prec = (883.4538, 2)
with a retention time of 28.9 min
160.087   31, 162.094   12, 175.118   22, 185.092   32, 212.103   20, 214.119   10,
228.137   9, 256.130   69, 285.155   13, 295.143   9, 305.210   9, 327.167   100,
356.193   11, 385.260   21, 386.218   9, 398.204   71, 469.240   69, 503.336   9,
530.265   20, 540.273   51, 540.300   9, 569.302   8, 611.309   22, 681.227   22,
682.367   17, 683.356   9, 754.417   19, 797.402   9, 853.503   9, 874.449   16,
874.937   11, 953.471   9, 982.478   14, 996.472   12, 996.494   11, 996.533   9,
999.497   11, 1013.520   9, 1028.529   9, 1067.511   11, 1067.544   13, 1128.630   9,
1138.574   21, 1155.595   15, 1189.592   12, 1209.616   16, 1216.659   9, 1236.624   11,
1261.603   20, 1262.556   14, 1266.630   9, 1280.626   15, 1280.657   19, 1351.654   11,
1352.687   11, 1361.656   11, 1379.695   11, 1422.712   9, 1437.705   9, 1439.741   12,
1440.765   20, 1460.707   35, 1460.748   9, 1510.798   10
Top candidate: (ac)-AAAASGAGGVAVAGAGGAGPAGR, good, 90%
Mods: acetylation on the N-terminus; Formula: C72H120N26O26; Cleavages seen: 6 of 22; Protein match: Serine/threonine-protein kinase SIK3 (Sik3, Q6P4S6); Residues: 3-25
Marked peaks: b4 (327.167), b3 (256.130), b2 (185.092), y1 (175.118), p-H2O 2+ (874.449), internal-AGGV (285.155), y19 (1439.741), p-NH3 2+ (874.937), y18 (1352.687), b13 (996.494), internal-AAA (214.119), y20 (1510.798), y19-NH3 (1422.712), a3 (228.137)

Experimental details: Source organism: Mus musculus. Sample conditions: material: cultured fibroblast cells; time: 24 h treatment; medium: DMEM with 10% fetal bovine serum; mixed in run: normal NIH-3T3 and Ras-transformed NIH-3T3 cells treated with vehicle (DMSO), geldanamycin, PU-H71 or pochoxime A. Proteins were digested with trypsin. Mass spectrometer: TripleTOF 5600.